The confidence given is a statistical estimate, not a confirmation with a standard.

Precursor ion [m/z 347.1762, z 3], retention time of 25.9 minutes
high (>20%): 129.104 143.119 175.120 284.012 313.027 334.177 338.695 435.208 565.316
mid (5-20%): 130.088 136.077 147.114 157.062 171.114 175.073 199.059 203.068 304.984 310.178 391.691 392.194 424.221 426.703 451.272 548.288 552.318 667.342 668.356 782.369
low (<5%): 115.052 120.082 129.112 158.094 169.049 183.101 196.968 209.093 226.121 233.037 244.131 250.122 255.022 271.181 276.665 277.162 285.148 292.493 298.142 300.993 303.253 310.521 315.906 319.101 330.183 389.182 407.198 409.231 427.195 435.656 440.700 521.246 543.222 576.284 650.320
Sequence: GLSDDKNYK, probability 0.99
Molecular formula: C44H70N12O17
Theoretical neutral mass: 1038.4982 Da
Measured neutral mass: 1038.507 Da
Assignments:
- y1 +K, 147.11
- y2 +Y, 310.18
- y3 +N, 424.22
- y4 +K, 552.32
- y4++, 276.67
- y5 +D, 667.34
- y5++, 334.18
- y6 +D, 782.37
- y6++, 391.69
- y7++ +S, 435.21
- b2 +GL, 171.11
- y1-H2O, 129.10
- y1-NH3, 130.09
- y3-NH3, 407.20
- y5-NH3, 650.32
- a2, 143.12
- int. SD-CO, 175.07
- int. SD, 203.07
- int. DK, 244.13
- imm. Y, 136.08
- y6++ isotope, 392.19

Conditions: Organism: Homo sapiens. Spectra were acquired by HCD fragmentation.